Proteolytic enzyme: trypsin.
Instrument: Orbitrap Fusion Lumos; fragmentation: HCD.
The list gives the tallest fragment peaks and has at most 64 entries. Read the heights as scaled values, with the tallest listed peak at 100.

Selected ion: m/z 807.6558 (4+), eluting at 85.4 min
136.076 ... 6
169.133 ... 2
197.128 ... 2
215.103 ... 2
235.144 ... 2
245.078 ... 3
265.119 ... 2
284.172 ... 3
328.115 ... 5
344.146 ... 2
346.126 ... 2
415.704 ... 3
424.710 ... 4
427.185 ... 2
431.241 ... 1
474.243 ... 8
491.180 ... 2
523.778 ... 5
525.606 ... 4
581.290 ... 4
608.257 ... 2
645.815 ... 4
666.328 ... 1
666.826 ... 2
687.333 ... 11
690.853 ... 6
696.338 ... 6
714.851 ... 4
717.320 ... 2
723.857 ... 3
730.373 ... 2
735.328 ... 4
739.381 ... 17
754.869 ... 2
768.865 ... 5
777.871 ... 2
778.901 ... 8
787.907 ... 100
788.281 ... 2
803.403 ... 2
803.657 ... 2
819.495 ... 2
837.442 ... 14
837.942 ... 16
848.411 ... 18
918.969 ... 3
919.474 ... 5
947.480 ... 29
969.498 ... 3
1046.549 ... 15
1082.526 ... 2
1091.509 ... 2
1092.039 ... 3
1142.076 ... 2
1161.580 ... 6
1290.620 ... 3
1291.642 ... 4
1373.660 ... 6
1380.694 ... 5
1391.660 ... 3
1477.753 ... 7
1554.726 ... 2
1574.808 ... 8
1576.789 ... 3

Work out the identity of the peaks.
| m/z | ion |
|---|---|
| 284.172 | y2 +HK |
| 431.241 | y3 +F |
| 819.495 | y6 +KFI |
| 1380.694 | y11 |
| 690.853 | y11++ |
| 1477.753 | y12 +P |
| 739.381 | y12++ |
| 1574.808 | y13 +P |
| 787.907 | y13++ |
| 525.606 | y13+++ |
| 837.442 | y14++ +V |
| 918.969 | y15++ +Y |
| 969.498 | y16++ +T |
| 735.328 | b6 |
| 848.411 | b7 +L |
| 424.710 | b7++ |
| 947.480 | b8 +V |
| 474.243 | b8++ |
| 1046.549 | b9 +V |
| 523.778 | b9++ |
| 1161.580 | b10 +D |
| 581.290 | b10++ |
| 1290.620 | b11 +E |
| 645.815 | b11++ |
| 1391.660 | b12 +T |
| 696.338 | b12++ |
| 1554.726 | b13 +Y |
| 777.871 | b13++ |
| 730.373 | y12-H2O++ |
| 778.901 | y13-H2O++ |
| 1082.526 | y18-H2O++ |
| 717.320 | b6-H2O |
| 415.704 | b7-H2O++ |
| 1373.660 | b12-H2O |
| 687.333 | b12-H2O++ |
| 768.865 | b13-H2O++ |
| 803.403 | precursor-NH3++++ |
| 169.133 | VP-CO internal |
| 197.128 | VP internal |
| 215.103 | VD internal |
| 245.078 | DE internal |
| 265.119 | TY internal |
| 328.115 | DET-H2O internal |
| 344.146 | VDE internal |
| 346.126 | DET internal |
| 136.076 | Y immonium |
| 803.657 | precursor-NH3++++ iso1 |
| 837.942 | y14++ iso1 |
| 919.474 | y15++ iso1 |

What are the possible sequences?
1. RPC(cam)FSSLVVDETYVPPPFSDDKFIFHK - confident, 99%

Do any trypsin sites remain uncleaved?
No cut occurred after K22, so the count is 1.

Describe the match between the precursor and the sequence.
The m/z calculates to 807.6522, so the error is +4.4 ppm.

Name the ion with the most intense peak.
m/z 787.907 represents y13++, namely the last 13 residues (PPPFSDDKFIFHK), charge 2+.